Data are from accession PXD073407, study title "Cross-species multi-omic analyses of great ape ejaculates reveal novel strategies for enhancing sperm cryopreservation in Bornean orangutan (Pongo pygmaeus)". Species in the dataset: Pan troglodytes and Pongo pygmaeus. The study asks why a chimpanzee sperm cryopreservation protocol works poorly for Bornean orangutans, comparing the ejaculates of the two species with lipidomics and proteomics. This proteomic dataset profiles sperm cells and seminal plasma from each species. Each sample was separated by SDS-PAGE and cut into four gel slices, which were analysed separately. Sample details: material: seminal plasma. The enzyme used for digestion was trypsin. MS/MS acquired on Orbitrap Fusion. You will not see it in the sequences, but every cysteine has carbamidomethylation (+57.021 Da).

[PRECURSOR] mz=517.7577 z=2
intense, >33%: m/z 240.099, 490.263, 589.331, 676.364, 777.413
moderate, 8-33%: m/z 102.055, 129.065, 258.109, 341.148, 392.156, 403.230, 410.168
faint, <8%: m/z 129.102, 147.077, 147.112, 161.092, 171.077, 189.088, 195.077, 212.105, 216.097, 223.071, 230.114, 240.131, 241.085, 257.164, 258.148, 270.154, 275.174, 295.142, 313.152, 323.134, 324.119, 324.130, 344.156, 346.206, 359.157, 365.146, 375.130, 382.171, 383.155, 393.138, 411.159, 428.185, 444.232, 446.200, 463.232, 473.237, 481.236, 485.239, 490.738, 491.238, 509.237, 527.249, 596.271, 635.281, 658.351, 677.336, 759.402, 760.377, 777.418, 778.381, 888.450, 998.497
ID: EQTSVSGAQK
Estimated confidence: high, 99%
Close rivals: none
Monoisotopic mass: 1033.5040 Da | Error: -3.0 ppm | Precursor neutral mass: 1033.501 Da | Stretches of unproven order: E1-Q2
Assignments: [(147.112, "y1"), (275.174, "y2"), (346.206, "y3"), (403.230, "y4"), (490.263, "y5"), (589.331, "y6"), (676.364, "y7"), (777.413, "y8"), (258.109, "b2"), (359.157, "b3"), (129.102, "y1-H2O"), (257.164, "y2-H2O"), (258.148, "y2-NH3"), (473.237, "y5-NH3"), (658.351, "y7-H2O"), (759.402, "y8-H2O"), (888.450, "y9-NH3"), (444.232, "y9-H2O²⁺"), (240.099, "b2-H2O"), (241.085, "b2-NH3"), (341.148, "b3-H2O"), (527.249, "b5-H2O"), (102.055, "a1"), (230.114, "a2"), (129.065, "internal GA"), (161.092, "internal TS-CO"), (171.077, "internal TS-H2O"), (189.088, "internal TS"), (216.097, "internal SGA"), (344.156, "internal SGAQ")]